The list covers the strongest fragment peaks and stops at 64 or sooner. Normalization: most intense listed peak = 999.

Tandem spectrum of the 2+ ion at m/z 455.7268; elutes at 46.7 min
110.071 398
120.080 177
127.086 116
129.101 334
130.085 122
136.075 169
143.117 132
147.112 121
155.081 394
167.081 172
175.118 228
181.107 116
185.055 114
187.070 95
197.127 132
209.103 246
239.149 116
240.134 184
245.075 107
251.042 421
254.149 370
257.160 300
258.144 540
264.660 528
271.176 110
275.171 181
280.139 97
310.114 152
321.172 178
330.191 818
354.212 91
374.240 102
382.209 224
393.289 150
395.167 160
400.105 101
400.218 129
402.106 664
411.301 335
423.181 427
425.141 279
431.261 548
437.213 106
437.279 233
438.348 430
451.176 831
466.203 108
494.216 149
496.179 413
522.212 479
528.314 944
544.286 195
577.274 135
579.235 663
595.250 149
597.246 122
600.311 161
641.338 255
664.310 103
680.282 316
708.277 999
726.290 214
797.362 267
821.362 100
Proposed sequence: IGYAEAMR
ID confidence: probable, 90%
PTMs: none; Chemical formula: C39H63N11O12S; Calculated monoisotopic mass: 909.4378 Da; Error: +1.3 ppm; Explained intensity: 6%; Bond coverage: 3 of 7; Order not shown by the fragments: G2-Y3, A4-M7
Labelled peaks: 797.362 y7; 175.118 y1; 136.075 imm Y; 577.274 y5; 143.117 a2; 280.139 y5-H2O(2+)
Apparently also in the isolation window: EMAHAGELPGVQK/3 at m/z 456.23, with 147.112 y1; 275.171 y2; 374.240 y3; 431.261 y4; 528.314 y5; 597.246 b6; 726.290 b7

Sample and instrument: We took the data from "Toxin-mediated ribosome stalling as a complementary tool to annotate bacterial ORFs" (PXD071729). The sample under study is from Mycobacterium tuberculosis H37Rv. The digesting enzyme was trypsin. Run on Orbitrap Eclipse.